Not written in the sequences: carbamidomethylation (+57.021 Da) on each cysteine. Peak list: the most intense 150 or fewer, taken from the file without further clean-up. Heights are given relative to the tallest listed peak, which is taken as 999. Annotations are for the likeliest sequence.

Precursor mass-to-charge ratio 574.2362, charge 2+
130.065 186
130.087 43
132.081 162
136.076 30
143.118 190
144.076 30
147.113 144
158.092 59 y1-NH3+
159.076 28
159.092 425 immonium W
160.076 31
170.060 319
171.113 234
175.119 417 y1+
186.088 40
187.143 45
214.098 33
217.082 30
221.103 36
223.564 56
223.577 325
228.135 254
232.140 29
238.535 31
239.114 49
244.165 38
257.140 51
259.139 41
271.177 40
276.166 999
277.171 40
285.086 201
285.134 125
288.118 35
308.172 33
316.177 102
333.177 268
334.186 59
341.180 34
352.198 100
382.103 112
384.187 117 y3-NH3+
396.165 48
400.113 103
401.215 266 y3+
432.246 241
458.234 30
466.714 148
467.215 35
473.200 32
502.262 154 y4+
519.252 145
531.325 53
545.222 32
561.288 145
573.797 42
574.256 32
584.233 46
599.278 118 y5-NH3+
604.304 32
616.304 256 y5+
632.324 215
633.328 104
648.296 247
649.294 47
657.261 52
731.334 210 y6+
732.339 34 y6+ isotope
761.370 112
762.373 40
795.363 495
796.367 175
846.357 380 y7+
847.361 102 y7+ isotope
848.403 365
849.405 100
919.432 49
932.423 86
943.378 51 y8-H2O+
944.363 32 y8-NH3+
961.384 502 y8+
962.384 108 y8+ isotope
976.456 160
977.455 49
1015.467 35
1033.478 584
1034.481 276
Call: WDDDNTPER
Confidence: 0.99
Mods: none; Chemical formula: C47H66N14O20; Bond coverage: 7 of 8; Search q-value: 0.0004; Neutral mass: 1146.458 Da
Likely also present: IGGASEAEVGEK [z=2] - y1+ 147.113, b2+ 171.113, b3+ 228.135, y3+ 333.177, y4+ 432.246, y5+ 561.288, y6+ 632.324, y7+ 761.370, y8+ 848.403, y9+ 919.432, y10+ 976.456, y11+ 1033.478

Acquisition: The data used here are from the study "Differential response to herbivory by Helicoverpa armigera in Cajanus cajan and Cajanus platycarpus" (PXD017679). Sample origin: Cajanus cajan. Sample details: material: leaf. Proteins were proteolysed with trypsin. The mass spectrometer used for acquisition was Q Exactive HF.